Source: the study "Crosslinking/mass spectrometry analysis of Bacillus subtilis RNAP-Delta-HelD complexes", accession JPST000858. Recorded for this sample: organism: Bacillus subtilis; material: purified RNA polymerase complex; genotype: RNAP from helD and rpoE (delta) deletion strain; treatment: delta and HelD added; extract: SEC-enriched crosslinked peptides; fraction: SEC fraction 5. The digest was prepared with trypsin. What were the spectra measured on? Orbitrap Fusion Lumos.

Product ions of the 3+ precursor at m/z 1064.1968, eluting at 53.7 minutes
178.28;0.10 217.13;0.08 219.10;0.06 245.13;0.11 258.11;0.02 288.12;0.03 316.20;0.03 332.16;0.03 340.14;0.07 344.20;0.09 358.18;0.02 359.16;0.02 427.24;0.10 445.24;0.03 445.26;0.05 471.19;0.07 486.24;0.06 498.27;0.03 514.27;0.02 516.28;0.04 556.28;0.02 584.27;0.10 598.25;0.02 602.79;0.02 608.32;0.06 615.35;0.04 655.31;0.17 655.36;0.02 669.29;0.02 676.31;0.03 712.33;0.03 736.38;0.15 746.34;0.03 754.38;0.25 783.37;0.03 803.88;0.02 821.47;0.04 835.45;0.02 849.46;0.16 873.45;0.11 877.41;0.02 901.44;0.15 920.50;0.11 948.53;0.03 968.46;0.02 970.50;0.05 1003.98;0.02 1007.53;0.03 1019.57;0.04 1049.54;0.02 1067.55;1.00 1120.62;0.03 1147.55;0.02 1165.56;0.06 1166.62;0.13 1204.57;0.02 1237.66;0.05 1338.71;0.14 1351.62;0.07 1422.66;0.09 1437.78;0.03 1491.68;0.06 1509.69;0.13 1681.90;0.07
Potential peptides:
1. AMHMLAVFYTGEASPFVTAVPPHLYQIAE [firm, 99%]
Molecular formula: C149H220N34O40S2; Theoretical neutral mass: 3189.5668 Da; Error: +0.6 ppm; Matched intensity: 80%; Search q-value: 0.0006; Observed mass: 3189.569 Da; Residues whose order the peaks leave open: A1-H3, Y9-T10, G11-E12, H23-I27, A28-E29
Explained peaks: y9 (1067.55), b7 (754.38), b6 (655.31), b8 (901.44), internal PPHLYQ (736.38), y12 (1338.71), b14 (1509.69), y10 (1166.62), y7 (873.45), internal PF (245.13), b5 (584.27), internal PFV (344.20), b13 (1422.66), internal PF-CO (217.13), b3 (340.14), b4 (471.19), b12 (1351.62), y15 (1681.90), b14-H2O (1491.68), y2 (219.10), internal PPHLY (608.32), b10 (1165.56), y11 (1237.66), internal PPHL (445.26), y8 (970.50), internal PFVTA (516.28), internal PFVTAV (615.35), internal TGE (288.12), b12^2 (676.31), internal SPF (332.16), y13 (1437.78), b14-H2O^2 (746.34), internal PFVT (445.24), b10-H2O (1147.55), y9-H2O (1049.54), b15^2 (803.88), b16^2 (877.41), internal GEA (258.11), b19-H2O^2 (1003.98), internal TGEA (359.16), a5 (556.28), b18-H2O^2 (968.46), b11-H2O (1204.57), b11-H2O^2 (602.79)